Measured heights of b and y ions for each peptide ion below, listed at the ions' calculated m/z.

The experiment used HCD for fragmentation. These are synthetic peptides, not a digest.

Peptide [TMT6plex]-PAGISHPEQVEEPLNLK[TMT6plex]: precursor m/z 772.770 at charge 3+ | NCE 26
1170.693[8] y8
1071.625[23] y7
942.582[15] y6
813.540[69] y5
792.457[31] b6
762.927[31] y11²⁺
752.386[100] b12²⁺
687.864[31] b11²⁺
623.343[38] b10²⁺
603.403[15] y3
573.809[38] b9²⁺
509.780[15] b8²⁺
489.360[8] y2
407.273[15] y5²⁺
396.732[8] b6²⁺
376.276[15] y1

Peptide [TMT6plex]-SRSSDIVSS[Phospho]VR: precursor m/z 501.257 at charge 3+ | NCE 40
974.547[3] b7
762.394[5] b5
487.777[18] b7²⁺
438.243[16] b6²⁺
381.701[100] b5²⁺
280.671[3] b3²⁺
274.187[15] y2
237.155[4] b2²⁺
175.119[54] y1

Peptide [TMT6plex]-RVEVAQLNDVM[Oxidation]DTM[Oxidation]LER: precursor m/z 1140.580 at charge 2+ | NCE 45
1353.769[3] b10
1254.700[61] b9
1139.673[11] b8
1025.630[6] b7
912.546[19] b6
784.488[21] b5
713.451[10] b4
677.388[3] b10²⁺
627.854[59] b9²⁺
614.382[30] b3
564.281[5] y4
485.340[5] b2
417.246[15] y3
386.271[32] b1
304.162[13] y2
175.119[100] y1

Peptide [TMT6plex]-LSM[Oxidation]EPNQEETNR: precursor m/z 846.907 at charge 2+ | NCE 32
1518.694[9] b11
1350.559[29] y11
1303.604[14] b9
1263.527[7] y10
1116.492[17] y9
1045.519[8] b7
987.449[100] y8
917.460[7] b6
890.396[4] y7
803.417[2] b5
776.353[7] y6
706.364[47] b4
648.295[6] y5
577.322[11] b3
519.252[32] y4
430.286[24] b2
390.210[27] y3
343.254[64] b1
289.162[7] y2
175.119[27] y1

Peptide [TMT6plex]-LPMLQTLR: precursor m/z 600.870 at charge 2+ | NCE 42
913.538[6] b6
858.487[100] y7
812.490[14] b5
761.434[7] y6
684.432[25] b4
630.393[8] y5
571.348[40] b3
517.309[5] y4
440.307[4] b2
429.747[2] y7²⁺
389.251[5] y3
343.254[70] b1
288.203[8] y2
175.119[51] y1

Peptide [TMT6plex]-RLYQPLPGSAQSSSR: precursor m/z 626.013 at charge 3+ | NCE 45
1086.554[8] y11
1000.614[5] b6
989.501[5] y10
887.530[4] b5
876.417[100] y9
790.477[41] b4
779.364[36] y8
722.343[12] y7
662.419[31] b3
656.882[2] b10²⁺
635.311[8] y6
621.364[4] b9²⁺
577.848[4] b8²⁺
564.274[9] y5
549.337[1] b7²⁺
500.811[12] b6²⁺
499.355[7] b2
444.269[56] b5²⁺
438.712[2] y9²⁺
436.215[10] y4
395.742[80] b4²⁺
386.271[17] b1
349.183[6] y3
331.713[23] b3²⁺
262.151[6] y2
250.181[10] b2²⁺
193.639[30] b1²⁺
175.119[24] y1

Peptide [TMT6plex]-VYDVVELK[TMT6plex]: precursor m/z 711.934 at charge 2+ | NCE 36
1094.630[41] y7
1047.592[17] b7
934.508[46] b6
931.566[20] y6
816.539[36] y5
805.466[33] b5
717.471[30] y4
706.397[34] b4
618.402[30] y3
607.329[100] b3
492.302[14] b2
489.360[39] y2
376.276[34] y1
329.239[44] b1

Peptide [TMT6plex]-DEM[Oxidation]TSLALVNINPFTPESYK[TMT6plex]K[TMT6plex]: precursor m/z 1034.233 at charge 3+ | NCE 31
1896.063[1] y12
1782.020[1] y11
1668.936[11] y10
1554.893[37] y9
1546.798[13] b12
1457.840[8] y8
1432.755[12] b11
1319.671[18] b10
1310.772[23] y7
1209.724[100] y6
1205.629[29] b9
1112.672[3] y5
1106.560[37] b8
1090.130[2] y15²⁺
1054.611[4] y14²⁺
998.069[4] y13²⁺
993.476[55] b7
983.629[11] y4
948.535[9] y12²⁺
922.439[21] b6
891.514[8] y11²⁺
834.972[24] y10²⁺
809.355[10] b5
777.950[76] y9²⁺
733.534[8] y2
729.424[2] y8²⁺
722.323[4] b4
655.890[16] y7²⁺
621.275[4] b3
605.366[43] y6²⁺
492.318[11] y4²⁺
474.240[8] b2
376.276[12] y1
367.270[2] y2²⁺
345.197[7] b1

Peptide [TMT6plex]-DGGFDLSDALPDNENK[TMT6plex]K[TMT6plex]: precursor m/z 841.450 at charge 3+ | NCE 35
1432.679[4] b12
1302.742[47] y7
1220.600[20] b10
1205.689[8] y6
1107.516[37] b9
1090.662[12] y5
1089.576[6] y16²⁺
1036.479[71] b8
976.619[4] y4
921.452[8] b7
901.507[6] y12²⁺
847.577[8] y3
834.419[18] b6
801.449[4] y10²⁺
743.935[16] y9²⁺
733.534[4] y2
721.335[100] b5
708.417[6] y8²⁺
651.875[49] y7²⁺
606.308[12] b4
545.835[39] y5²⁺
488.813[4] y4²⁺
459.240[12] b3
424.292[12] y3²⁺
402.219[6] b2
376.276[51] y1
367.270[4] y2²⁺
345.197[27] b1

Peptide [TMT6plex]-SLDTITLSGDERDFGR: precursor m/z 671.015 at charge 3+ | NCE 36
1361.700[1] b11
1252.592[1] y11
1232.657[16] b10
1060.609[1] b8
1038.460[3] y9
973.577[3] b7
951.428[1] y8
918.962[17] b15²⁺
890.452[1] b14²⁺
860.493[18] b6
847.921[7] y15²⁺
816.918[52] b13²⁺
791.379[5] y14²⁺
779.379[7] y6
759.445[24] b5
733.865[32] y13²⁺
683.341[4] y12²⁺
650.337[2] y5
646.361[46] b4
626.799[7] y11²⁺
576.276[3] y10²⁺
545.313[41] b3
519.734[4] y9²⁺
494.236[11] y4
476.218[5] y8²⁺
430.286[5] b2
390.193[100] y6²⁺
379.209[68] y3
325.672[19] y5²⁺
317.202[8] b1
232.140[4] y2
175.119[18] y1

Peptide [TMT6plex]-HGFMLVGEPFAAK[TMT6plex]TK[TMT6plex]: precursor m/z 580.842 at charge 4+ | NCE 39
1100.576[2] b8
976.656[2] y5
971.533[3] b7
914.512[3] b6
905.618[2] y4
834.581[2] y3
815.444[19] b5
753.458[8] y10²⁺
703.924[30] y9²⁺
702.359[54] b4
675.413[4] y8²⁺
610.892[100] y7²⁺
571.319[47] b3
562.366[33] y6²⁺
488.831[44] y5²⁺
486.270[2] b7²⁺
477.323[12] y2
457.760[1] b6²⁺
453.313[20] y4²⁺
424.251[12] b2
417.794[8] y3²⁺
408.225[12] b5²⁺
407.597[7] y7³⁺
376.276[8] y1
367.229[8] b1
351.683[30] b4²⁺
286.163[23] b3²⁺
212.629[1] b2²⁺

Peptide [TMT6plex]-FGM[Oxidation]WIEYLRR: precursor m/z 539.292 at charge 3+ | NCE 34
767.375[2] b4
736.410[2] y5
721.379[1] b9²⁺
581.295[3] b3
518.290[100] y7²⁺
304.187[3] y4²⁺
175.119[4] y1

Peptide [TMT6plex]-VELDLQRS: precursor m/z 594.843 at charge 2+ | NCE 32
927.535[11] b6
860.447[14] y7
799.476[18] b5
731.405[13] y6
686.392[100] b4
618.321[4] y5
571.365[10] b3
542.322[38] b7²⁺
503.294[82] y4
458.281[17] b2
390.210[4] y3
329.239[18] b1
262.151[5] y2